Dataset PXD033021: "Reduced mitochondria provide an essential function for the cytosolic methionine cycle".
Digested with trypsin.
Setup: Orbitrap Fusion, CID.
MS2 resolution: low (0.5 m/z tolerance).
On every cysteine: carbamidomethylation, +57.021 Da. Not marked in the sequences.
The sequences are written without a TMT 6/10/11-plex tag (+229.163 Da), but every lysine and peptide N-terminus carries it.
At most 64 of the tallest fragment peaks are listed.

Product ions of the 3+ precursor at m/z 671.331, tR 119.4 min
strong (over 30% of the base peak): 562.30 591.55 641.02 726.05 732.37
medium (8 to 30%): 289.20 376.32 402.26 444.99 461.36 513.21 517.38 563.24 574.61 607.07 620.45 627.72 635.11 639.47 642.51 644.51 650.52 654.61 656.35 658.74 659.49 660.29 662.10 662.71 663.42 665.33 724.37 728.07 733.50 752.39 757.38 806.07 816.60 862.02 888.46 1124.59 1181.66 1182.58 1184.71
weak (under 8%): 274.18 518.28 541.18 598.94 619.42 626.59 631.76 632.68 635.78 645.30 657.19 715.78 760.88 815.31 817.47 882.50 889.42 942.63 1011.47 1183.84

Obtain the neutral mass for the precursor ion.
2010.971 Da, which is the difference m/z − 1.00728 multiplied by 3.

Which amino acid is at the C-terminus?
Arginine, symbol R.

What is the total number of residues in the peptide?
Number of residues: 15.

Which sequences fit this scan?
TFEEDCLGVGLCINR [99%]

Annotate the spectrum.
289.20 is y2+, 402.26 is y3+, 444.99 is y8++, 562.30 is y4+, 563.24 is y4+ isotope, 591.55 is b8++, 631.76 is b9-H2O++, 641.02 is b9++, 660.29 is b10-H2O++, 665.33 is prec-H2O+++, 726.05 is b11++, 732.37 is y6+, 733.50 is y6+ isotope, 806.07 is b12++, 888.46 is y8+, 889.42 is y8+ isotope, 1011.47 is b6+, 1124.59 is b7+, 1181.66 is b8+

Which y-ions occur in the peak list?
y2, y3, y4, y6 and y8.